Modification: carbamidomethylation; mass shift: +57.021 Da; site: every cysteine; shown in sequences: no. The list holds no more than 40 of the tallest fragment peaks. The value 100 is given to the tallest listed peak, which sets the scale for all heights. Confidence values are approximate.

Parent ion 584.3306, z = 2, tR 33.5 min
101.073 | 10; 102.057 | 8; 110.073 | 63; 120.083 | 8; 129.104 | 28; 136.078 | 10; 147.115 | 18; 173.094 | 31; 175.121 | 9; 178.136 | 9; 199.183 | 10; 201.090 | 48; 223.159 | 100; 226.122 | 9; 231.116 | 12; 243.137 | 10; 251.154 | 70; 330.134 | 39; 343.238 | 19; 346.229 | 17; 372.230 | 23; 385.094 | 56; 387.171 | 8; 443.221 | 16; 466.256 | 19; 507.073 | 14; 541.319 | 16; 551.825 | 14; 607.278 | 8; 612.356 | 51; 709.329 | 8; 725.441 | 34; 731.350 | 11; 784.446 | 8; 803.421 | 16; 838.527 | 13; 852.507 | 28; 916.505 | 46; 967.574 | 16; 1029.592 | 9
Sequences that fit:
* AEELIATGHVK | secure, 99%
Theoretical neutral mass: 1166.6295 Da | Backbone bonds with an ion: 6 of 10 | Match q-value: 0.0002 | Source protein: Pseudouridine synthase (RAK27_17460, A0AAW9KBC3) | Residues: 19-29 | Protein's organism: Carnobacterium maltaromaticum | Residues the ladder does not order: A1-E2, T7-V10
Annotation: 102.057 (Imm-E); 110.073 (Imm-H); 129.104 (y(1)-H2O); 147.115 (y(1)); 173.094 (a(2)); 201.090 (b(2)); 330.134 (b(3)); 443.221 (b(4)); 541.319 (y(5)); 612.356 (y(6)); 725.441 (y(7)); 838.527 (y(8)); 967.574 (y(9))

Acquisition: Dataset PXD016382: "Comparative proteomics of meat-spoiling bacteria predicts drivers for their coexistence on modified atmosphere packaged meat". The digesting enzyme was trypsin. Instrument: Q Exactive HF-X (fragmentation by HCD).